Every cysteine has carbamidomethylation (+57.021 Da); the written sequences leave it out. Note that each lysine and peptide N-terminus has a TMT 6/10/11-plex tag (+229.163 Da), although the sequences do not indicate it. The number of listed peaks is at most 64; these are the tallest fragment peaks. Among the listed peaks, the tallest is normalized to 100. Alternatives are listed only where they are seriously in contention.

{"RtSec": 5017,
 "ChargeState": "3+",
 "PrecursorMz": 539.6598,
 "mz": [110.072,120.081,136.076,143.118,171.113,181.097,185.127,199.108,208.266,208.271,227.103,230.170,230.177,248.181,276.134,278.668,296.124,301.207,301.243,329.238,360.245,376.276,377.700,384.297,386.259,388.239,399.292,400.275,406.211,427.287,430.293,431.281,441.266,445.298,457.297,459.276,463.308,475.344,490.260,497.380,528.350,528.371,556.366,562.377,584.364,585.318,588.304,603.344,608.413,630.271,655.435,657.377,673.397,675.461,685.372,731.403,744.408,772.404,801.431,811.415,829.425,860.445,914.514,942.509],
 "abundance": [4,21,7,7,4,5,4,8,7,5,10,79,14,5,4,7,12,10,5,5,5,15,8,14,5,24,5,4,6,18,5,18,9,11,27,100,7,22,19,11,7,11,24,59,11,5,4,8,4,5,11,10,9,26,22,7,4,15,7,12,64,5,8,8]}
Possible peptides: {"ASAPESGLLSKV": "99%"}
Chemical formula: C66[13C]8H127N15[15N]2O22
Matched intensity: 63%
Protein: Isochorismatase domain-containing protein 1 (ISOC1, Q96CN7)
Position in protein: 287-298
Organism: Homo sapiens
Labelled peaks: GL-CO internal = 143.118; GL internal = 171.113; PE-CO internal = 199.108; PE internal = 227.103; tag ion = 230.170; b1+ = 301.207; a2+ = 360.245; y5-NH3++ = 386.259; b2+ = 388.239; SK-H2O internal = 427.287; a3+ = 431.281; b3-H2O+ = 441.266; SK internal = 445.298; b3+ = 459.276; y2+ = 475.344; y3+ = 562.377; a5+ = 657.377; y4+ = 675.461; b5+ = 685.372; a6+ = 744.408; b6+ = 772.404; a7+ = 801.431; b7-H2O+ = 811.415; b7+ = 829.425; a8+ = 914.514; b8+ = 942.509

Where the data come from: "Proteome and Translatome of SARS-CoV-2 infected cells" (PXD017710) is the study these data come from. In terms of species, the sample is from Homo sapiens. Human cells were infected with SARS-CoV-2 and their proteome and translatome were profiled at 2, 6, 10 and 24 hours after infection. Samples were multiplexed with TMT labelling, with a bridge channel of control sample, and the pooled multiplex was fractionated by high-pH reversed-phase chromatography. Proteolysis was carried out with trypsin. MS instrument: Q Exactive HF | fragmentation: HCD.